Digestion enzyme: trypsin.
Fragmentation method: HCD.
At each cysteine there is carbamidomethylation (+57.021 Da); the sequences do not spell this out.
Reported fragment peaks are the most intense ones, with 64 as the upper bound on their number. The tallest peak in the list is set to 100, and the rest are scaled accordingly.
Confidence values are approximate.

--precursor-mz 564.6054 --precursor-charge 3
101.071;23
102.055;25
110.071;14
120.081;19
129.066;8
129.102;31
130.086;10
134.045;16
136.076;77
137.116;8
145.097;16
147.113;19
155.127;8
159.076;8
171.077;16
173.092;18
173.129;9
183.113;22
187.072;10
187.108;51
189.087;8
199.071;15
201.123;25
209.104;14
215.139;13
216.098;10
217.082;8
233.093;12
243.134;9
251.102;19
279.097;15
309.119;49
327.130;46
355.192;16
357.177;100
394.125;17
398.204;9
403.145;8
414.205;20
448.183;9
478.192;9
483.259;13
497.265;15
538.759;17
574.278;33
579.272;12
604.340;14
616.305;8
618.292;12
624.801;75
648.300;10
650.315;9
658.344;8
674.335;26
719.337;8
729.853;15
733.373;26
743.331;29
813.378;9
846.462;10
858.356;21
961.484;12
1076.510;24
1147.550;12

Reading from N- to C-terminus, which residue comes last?
K = lysine.

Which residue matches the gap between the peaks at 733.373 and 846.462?
Here the gap is 113.089, a match for leucine or isoleucine (L/I) with its residue mass of 113.084.

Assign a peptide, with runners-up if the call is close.
* ESQVTADDLEEEKAK, probability 99%

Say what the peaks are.
- imm. Q, 101.071
- a1, 102.055
- y1-H2O, 129.102
- y1-NH3, 130.086
- y1, 147.113
- a2, 189.087
- b2-H2O, 199.071
- y2-NH3, 201.123
- b2, 217.082
- b3-H2O, 327.130
- internal-TADD, 403.145
- y9++, 538.759
- y10++, 574.278
- y11++, 624.801
- y12++, 674.335
- y13-NH3++, 729.853
- y6, 733.373
- y7, 846.462
- y8, 961.484
- y9, 1076.510
- y10, 1147.550

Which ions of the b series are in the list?
b2.

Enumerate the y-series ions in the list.
y1, y6, y7, y8, y9, y10, y11 and y12.

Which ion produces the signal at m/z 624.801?
The annotation at m/z 624.801 is y11++, which stands for the last 11 residues (TADDLEEEKAK), charge 2+.

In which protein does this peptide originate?
Microtubule-associated protein 9 (MAP9, Q49MG5), residues 304 to 318.